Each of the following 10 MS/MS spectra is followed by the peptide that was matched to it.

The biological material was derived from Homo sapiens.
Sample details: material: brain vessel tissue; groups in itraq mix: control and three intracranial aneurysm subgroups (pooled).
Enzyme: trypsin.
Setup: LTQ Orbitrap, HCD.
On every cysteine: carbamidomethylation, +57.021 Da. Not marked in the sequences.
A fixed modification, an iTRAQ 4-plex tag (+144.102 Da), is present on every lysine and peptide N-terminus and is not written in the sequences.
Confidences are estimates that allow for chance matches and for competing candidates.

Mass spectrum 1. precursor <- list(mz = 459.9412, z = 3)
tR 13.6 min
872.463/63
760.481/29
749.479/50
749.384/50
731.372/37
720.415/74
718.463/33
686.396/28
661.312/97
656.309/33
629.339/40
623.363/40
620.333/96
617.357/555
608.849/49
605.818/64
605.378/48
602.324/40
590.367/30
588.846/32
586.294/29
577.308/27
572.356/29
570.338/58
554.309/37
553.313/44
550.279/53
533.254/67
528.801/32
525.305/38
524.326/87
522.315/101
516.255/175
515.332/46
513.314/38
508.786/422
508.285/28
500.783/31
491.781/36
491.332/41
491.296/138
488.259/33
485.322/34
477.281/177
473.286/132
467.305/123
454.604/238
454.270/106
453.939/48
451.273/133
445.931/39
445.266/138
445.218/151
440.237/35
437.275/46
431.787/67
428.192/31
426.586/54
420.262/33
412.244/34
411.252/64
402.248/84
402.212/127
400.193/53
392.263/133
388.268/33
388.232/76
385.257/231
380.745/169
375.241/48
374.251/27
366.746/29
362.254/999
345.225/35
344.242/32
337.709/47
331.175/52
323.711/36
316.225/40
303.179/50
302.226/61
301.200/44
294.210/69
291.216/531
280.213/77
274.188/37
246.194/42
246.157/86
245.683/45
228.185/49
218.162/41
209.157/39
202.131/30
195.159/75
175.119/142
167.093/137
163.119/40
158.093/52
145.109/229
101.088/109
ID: GENALKDAK
Estimated confidence: 0.99
Share of listed intensity explained: 42% | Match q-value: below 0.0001
Ion assignments:
y2 362.254
y1 291.216
b7++ 508.786
intact tag 145.109
y3 477.281
b4 516.255
b3 445.218
b6++ 451.273
y6++ 467.305
p-NH3+++ 454.270
y7++ 524.326
y5++ 431.787
b2 331.175
y4 749.479
a2 303.179
p-H2O+++ 453.939
y4++ 375.241
b5 629.339
y1-NH3 274.188
y2-NH3 345.225
a4 488.259
y2-H2O 344.242
y8++ 588.846
b3-NH3 428.192
b1 202.131
int ALKD 572.356

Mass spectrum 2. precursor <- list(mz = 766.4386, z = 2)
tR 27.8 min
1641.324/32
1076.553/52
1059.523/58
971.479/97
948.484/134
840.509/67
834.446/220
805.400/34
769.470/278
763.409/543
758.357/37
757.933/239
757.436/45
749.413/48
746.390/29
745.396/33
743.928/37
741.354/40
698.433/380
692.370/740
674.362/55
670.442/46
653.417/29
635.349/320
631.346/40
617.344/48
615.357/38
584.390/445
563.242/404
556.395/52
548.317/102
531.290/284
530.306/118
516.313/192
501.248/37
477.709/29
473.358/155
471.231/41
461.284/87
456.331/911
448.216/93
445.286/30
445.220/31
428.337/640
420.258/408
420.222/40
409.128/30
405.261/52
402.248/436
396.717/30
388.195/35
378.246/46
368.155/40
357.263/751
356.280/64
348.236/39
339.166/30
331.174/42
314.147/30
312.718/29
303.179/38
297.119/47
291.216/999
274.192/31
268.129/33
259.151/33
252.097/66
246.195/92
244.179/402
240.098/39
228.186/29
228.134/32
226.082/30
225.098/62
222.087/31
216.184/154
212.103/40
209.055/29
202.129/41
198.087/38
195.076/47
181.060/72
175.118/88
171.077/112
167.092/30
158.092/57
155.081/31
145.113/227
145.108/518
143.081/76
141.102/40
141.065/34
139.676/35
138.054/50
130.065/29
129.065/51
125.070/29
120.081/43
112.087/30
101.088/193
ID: VLVQNAAGSQEK
Estimated confidence: 0.99
Share of listed intensity explained: 72% | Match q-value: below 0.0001
Ion assignments:
y1 291.216
b3 456.331
b2 357.263
y5 692.370
a3 428.337
y6 763.409
intact tag 145.108
b4 584.390
y2-H2O 402.248
y2 420.258
b1 244.179
b5 698.433
y4 635.349
y3-NH3 531.290
b6 769.470
p-NH3++ 757.933
y7 834.446
a1 216.184
y8 948.484
y3-H2O 530.306
y3 548.317
int AA 143.081
b7 840.509
y9-NH3 1059.523
y5-H2O 674.362
a4 556.395
y9 1076.553
int AG 129.065
y4-H2O 617.344
a5 670.442
p-H2O++ 757.436
y6-H2O 745.396
int VQ 228.134
y1-NH3 274.192
int QNA 314.147

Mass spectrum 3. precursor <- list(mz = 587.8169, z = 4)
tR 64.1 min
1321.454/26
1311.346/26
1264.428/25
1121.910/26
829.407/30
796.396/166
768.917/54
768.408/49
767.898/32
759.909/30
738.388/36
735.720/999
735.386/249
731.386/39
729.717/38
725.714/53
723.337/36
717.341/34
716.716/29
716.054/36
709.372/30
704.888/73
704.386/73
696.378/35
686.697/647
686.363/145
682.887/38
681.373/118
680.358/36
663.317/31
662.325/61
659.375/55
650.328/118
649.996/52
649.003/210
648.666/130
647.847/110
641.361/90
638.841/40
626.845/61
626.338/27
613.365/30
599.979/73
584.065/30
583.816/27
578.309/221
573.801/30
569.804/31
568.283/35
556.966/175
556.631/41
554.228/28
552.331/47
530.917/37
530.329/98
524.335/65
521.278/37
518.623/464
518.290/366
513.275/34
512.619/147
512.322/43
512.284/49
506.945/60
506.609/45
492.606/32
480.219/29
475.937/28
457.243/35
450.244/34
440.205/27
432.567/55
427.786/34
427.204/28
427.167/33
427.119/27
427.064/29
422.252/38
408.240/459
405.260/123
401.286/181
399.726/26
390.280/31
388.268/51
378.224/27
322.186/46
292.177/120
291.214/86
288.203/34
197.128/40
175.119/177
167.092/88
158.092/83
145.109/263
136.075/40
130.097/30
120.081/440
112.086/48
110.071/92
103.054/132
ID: FIFEDQIRPQDREELLR
Estimated confidence: 0.99
Share of listed intensity explained: 50% | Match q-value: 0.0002
Ion assignments:
y12+++ iso1 518.623
y6++ 408.240
immonium F 120.081
y12+++ 518.290
intact tag 145.109
y9++ 578.309
y15+++ iso1 649.003
y3 401.286
y1 175.119
b5 796.396
y16+++ 686.363
y15+++ 648.666
b2 405.260
b1 292.177
b4 681.373
b14+++ iso1 650.328
y10-NH3++ 647.847
y4 530.329
y5-H2O 641.361
y1-NH3 158.092
y11-NH3++ iso1 704.888
y11-NH3++ 704.386
a3 524.335
y5 659.375
b14+++ 649.996
a5 768.408
immonium R-NH3 112.086
b3 552.331
y4-H2O 512.322
y13+++ 556.631
y7-NH3++ 457.243
int DQIR 513.275
y2 288.203
y6-NH3++ 399.726

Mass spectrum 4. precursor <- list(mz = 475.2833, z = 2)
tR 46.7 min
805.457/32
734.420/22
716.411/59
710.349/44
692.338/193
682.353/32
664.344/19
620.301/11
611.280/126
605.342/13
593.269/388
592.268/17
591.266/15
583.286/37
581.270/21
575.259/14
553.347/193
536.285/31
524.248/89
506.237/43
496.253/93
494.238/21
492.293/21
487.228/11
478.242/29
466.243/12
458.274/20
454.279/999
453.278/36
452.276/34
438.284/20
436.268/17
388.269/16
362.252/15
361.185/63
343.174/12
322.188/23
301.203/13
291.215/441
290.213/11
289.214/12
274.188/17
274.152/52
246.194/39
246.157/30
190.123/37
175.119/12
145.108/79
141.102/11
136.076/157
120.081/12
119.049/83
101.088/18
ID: ALEFVAR
Estimated confidence: 0.90
Share of listed intensity explained: 7% | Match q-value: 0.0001
Ion assignments:
intact tag 145.108
y6-H2O 716.411
y2 246.157
y6 734.420
y4 492.293
b3 458.274
b4 605.342
immonium F 120.081
y1 175.119

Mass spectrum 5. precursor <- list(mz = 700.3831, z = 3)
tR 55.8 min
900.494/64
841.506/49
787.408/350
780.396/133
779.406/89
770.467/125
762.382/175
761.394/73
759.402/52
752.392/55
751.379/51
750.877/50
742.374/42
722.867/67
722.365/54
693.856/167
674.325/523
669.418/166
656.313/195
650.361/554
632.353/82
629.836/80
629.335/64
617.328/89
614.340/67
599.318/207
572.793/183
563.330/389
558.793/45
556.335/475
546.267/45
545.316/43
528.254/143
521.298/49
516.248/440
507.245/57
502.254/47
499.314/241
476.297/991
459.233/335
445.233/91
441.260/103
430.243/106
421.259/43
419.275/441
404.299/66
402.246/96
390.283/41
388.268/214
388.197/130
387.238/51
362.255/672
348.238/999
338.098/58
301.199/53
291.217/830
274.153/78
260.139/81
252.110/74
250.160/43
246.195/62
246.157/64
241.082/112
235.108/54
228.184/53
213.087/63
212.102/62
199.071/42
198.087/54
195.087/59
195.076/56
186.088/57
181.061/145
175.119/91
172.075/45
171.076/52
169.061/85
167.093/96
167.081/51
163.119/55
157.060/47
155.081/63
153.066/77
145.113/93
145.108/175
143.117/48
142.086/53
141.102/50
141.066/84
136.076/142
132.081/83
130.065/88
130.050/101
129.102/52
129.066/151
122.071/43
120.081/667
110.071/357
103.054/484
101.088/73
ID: DQASQLLAGTEATLGHAK
Estimated confidence: 0.99
Share of listed intensity explained: 31% | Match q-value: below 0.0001
Ion assignments:
y1 291.217
y2 362.255
b5 674.325
y4 556.335
immonium H 110.071
b6 787.408
b3 459.233
y3 499.314
b5-H2O 656.313
y5 669.418
b4-H2O 528.254
b2 388.197
y6 770.467
b1 260.139
b7 900.494
y7 841.506
b4 546.267
y7++ 421.259
y3++ 250.160

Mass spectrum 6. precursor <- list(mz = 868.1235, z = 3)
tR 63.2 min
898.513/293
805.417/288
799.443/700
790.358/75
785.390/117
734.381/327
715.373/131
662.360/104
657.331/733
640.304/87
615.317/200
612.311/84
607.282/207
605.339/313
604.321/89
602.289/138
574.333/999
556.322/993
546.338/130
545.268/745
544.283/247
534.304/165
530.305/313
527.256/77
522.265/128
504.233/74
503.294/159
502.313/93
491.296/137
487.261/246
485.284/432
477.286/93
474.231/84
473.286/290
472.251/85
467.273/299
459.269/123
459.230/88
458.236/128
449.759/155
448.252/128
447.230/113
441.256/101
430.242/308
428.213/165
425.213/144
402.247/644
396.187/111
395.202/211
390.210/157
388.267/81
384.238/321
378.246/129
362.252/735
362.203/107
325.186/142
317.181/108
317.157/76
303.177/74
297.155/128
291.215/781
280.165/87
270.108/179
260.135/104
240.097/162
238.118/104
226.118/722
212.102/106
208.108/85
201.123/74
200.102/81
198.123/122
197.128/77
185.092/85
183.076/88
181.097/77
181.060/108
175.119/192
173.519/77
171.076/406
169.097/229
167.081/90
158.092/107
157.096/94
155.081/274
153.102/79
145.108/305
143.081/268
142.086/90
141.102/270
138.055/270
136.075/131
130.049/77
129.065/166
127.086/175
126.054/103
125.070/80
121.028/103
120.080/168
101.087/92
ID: LGSTAPQVLSTSSPAQQAENEAK
Estimated confidence: 0.99
Share of listed intensity explained: 42% | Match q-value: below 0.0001
Ion assignments:
b5 574.333
b5-H2O 556.322
y1 291.215
y2 362.252
b7 799.443
b3 402.247
b4-H2O 485.284
y5 734.381
b3-H2O 384.238
y4 605.339
intact tag 145.108
b8 898.513
y3-H2O 473.286
y6 805.417
y10++ 615.317
b4 503.294
int PAQQ 425.213
int PQV 325.186
y3 491.296
a5 546.338
y7-H2O++ 458.236
y8-H2O++ 522.265
int APQ 297.155
y4++ 303.177

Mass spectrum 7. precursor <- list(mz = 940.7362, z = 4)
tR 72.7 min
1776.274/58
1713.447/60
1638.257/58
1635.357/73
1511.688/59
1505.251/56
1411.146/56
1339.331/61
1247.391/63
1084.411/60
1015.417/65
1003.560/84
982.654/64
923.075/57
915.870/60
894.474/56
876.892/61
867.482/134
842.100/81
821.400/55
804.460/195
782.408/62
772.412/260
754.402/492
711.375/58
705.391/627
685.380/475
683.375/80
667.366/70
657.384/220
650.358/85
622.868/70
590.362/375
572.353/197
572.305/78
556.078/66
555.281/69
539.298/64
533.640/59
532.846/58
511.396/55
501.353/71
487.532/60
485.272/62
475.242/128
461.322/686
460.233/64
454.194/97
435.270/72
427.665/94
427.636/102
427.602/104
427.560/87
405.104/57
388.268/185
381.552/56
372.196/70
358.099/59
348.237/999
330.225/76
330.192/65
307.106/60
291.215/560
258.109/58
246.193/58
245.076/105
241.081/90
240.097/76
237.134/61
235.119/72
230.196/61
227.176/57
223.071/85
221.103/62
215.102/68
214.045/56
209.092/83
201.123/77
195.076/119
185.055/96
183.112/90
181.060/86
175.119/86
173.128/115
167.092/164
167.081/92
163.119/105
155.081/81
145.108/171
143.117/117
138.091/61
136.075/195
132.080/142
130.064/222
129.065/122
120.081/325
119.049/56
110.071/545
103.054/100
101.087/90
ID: WSGPLSLQEVDEQPQHPLHVTYAGAAVDELGK
Estimated confidence: 0.90
Share of listed intensity explained: 57% | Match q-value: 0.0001
Ion assignments:
y2 348.237
y3 461.322
y5 705.391
y1 291.215
immonium H 110.071
b6-H2O 754.402
b5 685.380
y4 590.362
b6 772.412
a5 657.384
y4-H2O 572.353
y6 804.460
immonium Y 136.075
intact tag 145.108
b7-H2O 867.482
b3 475.242
int AG 129.065
int LS-CO 173.128
int DE 245.076
int LS-H2O 183.112
y9 1003.560
int GP 155.081
int LS 201.123
y2-H2O 330.225
int QE-H2O 240.097
int HP 235.119
b5-H2O 667.366
int VD 215.102
int PQHP 460.233
int HV 237.134
int QE 258.109

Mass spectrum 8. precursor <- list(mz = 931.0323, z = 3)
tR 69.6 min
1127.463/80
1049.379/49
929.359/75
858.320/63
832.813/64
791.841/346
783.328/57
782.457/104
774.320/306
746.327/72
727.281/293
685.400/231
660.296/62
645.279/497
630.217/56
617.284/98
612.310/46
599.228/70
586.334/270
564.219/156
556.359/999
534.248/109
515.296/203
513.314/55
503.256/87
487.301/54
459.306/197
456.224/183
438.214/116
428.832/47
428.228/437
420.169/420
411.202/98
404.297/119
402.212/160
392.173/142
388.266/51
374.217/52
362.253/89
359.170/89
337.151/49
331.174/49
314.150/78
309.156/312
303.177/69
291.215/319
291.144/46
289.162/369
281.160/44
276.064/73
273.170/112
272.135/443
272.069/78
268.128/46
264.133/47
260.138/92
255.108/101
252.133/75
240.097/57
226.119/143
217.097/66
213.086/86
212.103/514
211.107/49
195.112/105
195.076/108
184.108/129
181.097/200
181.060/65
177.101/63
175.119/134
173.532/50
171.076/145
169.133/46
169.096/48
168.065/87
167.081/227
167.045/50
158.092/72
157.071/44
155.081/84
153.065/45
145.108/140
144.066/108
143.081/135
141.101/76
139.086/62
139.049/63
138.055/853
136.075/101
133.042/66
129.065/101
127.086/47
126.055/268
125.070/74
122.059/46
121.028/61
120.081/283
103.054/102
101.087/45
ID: DCPQECDCPPNFPTAMYCDNR
Estimated confidence: 0.99
Share of listed intensity explained: 35% | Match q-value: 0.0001
Ion assignments:
b4 645.279
y2-NH3 272.135
b2 420.169
y2 289.162
y13++ 791.841
int PPN 309.156
b5 774.320
y5 727.281
immonium F 120.081
int PPNF 456.224
y4 564.219
a2 392.173
intact tag 145.108
y1 175.119
immonium Y 136.075
a4 617.284
b1 260.138
int PNF 359.170
y9 1127.463
y7 929.359
a5 746.327
y1-NH3 158.092
immonium C(cam) 133.042
y6 858.320
y13-NH3++ 783.328
int PQECD 630.217
b7 1049.379

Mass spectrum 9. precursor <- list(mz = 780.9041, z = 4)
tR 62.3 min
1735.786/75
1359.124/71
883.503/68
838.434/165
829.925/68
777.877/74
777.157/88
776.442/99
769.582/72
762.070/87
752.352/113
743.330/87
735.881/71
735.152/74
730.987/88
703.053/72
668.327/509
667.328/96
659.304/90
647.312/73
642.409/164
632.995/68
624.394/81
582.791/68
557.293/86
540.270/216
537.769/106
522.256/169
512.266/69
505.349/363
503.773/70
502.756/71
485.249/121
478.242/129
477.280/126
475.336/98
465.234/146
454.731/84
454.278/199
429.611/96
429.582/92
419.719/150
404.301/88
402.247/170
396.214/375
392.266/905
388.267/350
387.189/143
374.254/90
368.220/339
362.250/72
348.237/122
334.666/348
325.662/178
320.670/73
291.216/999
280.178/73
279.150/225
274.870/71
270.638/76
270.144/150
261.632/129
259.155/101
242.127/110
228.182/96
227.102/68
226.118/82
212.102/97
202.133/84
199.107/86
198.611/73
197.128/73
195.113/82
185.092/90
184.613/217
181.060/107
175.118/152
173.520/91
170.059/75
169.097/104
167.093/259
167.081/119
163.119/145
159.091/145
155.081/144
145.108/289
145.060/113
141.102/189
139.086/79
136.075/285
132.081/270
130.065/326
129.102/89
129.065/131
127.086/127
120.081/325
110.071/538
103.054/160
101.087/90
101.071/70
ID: GGHSGQLGPSSVAPSFRPEDELEHLTK
Estimated confidence: 0.90
Share of listed intensity explained: 50% | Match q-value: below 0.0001
Ion assignments:
y1 291.216
y2 392.266
immonium H 110.071
b6 668.327
b3 396.214
y3 505.349
b6++ 334.666
a3 368.220
immonium F 120.081
b5 540.270
int AP-CO 141.102
b6-H2O++ 325.662
b5-H2O 522.256
b8 838.434
y4 642.409
b8++ 419.719
b4-H2O 465.234
int GP 155.081
b5-H2O++ 261.632
int GP-CO 127.086
int PS-H2O 167.081
int SG 145.060
b4++ 242.127
int AP 169.097
b2 259.155
int PS 185.092
y2-H2O 374.254
int PE-CO 199.107
b1 202.133
y4-H2O 624.394
b5++ 270.638
b3++ 198.611
b10-H2O++ 502.756
immonium Q 101.071
int PE 227.102

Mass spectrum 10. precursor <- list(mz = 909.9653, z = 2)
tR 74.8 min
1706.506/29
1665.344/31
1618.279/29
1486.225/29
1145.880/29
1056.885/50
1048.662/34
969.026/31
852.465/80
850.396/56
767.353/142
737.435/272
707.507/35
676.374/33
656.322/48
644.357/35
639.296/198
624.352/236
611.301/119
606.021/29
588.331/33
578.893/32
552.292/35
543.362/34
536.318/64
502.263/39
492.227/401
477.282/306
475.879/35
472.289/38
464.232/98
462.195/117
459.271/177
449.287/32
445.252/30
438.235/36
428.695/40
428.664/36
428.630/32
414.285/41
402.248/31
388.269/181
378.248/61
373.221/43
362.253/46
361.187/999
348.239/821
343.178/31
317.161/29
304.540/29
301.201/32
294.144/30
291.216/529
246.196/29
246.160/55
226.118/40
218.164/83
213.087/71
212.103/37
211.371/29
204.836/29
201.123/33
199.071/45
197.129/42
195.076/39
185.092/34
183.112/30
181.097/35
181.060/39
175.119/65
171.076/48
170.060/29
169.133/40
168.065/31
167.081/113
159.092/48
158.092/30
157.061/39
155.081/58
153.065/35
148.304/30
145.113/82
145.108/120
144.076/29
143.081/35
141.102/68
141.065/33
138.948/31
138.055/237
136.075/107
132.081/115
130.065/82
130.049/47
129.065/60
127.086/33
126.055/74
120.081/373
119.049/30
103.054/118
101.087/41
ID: TDMFQTVDLFEGK
Estimated confidence: 0.99
Share of listed intensity explained: 56% | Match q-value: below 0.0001
Ion assignments:
b2 361.187
y2 348.239
y1 291.216
b3 492.227
immonium F 120.081
y3 477.282
y5 737.435
y4 624.352
b4 639.296
y3-H2O 459.271
b5 767.353
a4 611.301
a3 464.232
a1 218.164
y6 852.465
b6-H2O 850.396
b1 246.160
int TV 201.123
b2-H2O 343.178
int TV-H2O 183.112